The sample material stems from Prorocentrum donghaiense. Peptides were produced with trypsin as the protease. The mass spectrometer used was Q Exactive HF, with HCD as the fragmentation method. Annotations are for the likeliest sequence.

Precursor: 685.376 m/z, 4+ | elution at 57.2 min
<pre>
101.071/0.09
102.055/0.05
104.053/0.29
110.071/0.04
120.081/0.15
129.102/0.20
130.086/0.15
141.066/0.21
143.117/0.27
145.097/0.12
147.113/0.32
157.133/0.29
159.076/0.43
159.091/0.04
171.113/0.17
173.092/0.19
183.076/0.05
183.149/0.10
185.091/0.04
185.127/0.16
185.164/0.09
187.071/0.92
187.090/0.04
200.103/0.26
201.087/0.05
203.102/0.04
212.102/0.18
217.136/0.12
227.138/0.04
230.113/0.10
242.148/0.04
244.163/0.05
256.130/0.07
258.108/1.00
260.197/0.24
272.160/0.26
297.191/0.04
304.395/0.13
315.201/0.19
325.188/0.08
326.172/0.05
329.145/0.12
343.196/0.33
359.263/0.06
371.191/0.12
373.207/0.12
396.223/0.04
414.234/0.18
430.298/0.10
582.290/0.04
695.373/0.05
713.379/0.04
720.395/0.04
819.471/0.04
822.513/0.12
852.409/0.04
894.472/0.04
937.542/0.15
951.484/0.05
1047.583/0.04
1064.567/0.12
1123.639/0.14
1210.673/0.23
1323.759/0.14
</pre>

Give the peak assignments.
ion	m/z
y1+ +K	147.113
y2+ +I	260.197
y3+ +V	359.263
y4+ +A	430.298
y8+	822.513
y9+ +D	937.542
y11+ +SV	1123.639
y12+ +S	1210.673
y13+ +I	1323.759
y27+++	894.472
b2+ +GE	187.071
b3+ +A	258.108
b4+ +I	371.191
b8+	713.379
y1-H2O+	129.102
y1-NH3+	130.086
b7-H2O+	582.290
b8-H2O+	695.373
a2+	159.076
a3+	230.113
a4+	343.196
GI-CO internal	143.117
AT-CO internal	145.097
AI-CO internal	157.133
GI internal	171.113
AT internal	173.092
EA-H2O internal	183.076
TT-H2O internal	185.091
AI internal	185.127
AQ internal	200.103
EA internal	201.087
TT internal	203.102
GIA internal	242.148
TGI internal	272.160
TTAV internal	373.207
immonium Q	101.071
immonium E	102.055
immonium M	104.053
immonium H	110.071

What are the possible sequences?
GEAIATGIAQMTTAVISSVDHGVVAVIK (almost certain)

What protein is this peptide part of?
J domain-containing protein (PCOR1329_LOCUS84616, A0ABN9YCC0, Prorocentrum cordatum), residues 899 to 926 (not unique: other genes encoding it, 1).

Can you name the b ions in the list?
b2, b3, b4 and b8.

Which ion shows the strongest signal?
At m/z 258.108 the ion is b3+, which denotes the first 3 residues (GEA), charge 1+.

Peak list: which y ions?
y1, y2, y3, y4, y8, y9, y11, y12, y13 and y27.